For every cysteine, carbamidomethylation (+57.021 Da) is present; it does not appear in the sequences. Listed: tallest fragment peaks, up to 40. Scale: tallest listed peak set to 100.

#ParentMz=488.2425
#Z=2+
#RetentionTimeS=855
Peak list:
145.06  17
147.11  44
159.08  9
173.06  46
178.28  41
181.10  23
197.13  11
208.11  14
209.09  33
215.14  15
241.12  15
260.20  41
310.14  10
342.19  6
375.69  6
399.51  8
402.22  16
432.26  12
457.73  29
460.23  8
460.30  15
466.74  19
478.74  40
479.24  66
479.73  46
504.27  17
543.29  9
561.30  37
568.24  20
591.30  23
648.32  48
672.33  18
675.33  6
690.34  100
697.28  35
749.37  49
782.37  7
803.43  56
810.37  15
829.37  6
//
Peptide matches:
1. QPTGSDELK via the M+1 peak	0.90
Chemical formula: C40H67N11O17
Matched intensity: 44%
Residues the ladder does not order: Q1-P2, D6-E7
Assignments: 479.24 = parent-18^2 isotope, 749.37 = y7, 648.32 = y6, 147.11 = y1, 260.20 = y2, 478.74 = parent-18^2, 697.28 = b7-18, 209.09 = b2-17, 591.30 = y5, 568.24 = b6-18, 504.27 = y4, 810.37 = b8-18, 208.11 = b2-18, 310.14 = b3-17

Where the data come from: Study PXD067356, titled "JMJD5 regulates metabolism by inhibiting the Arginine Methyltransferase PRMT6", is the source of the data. Species listed for the study: Homo sapiens and Mus musculus. The study asks how the dioxygenase JMJD5 acts on its targets and identifies arginine hydroxylation of ISY1, which then inhibits PRMT6. These runs analyse ISY1 in the presence of wild-type or catalytically dead JMJD5, in triplicate, presumably to detect the JMJD5-dependent hydroxylation. Experimental condition: genotype: JMJD5 wild type. Peptides were produced with trypsin as the protease. Tandem mass spectra were obtained on Orbitrap Fusion Lumos by means of HCD fragmentation.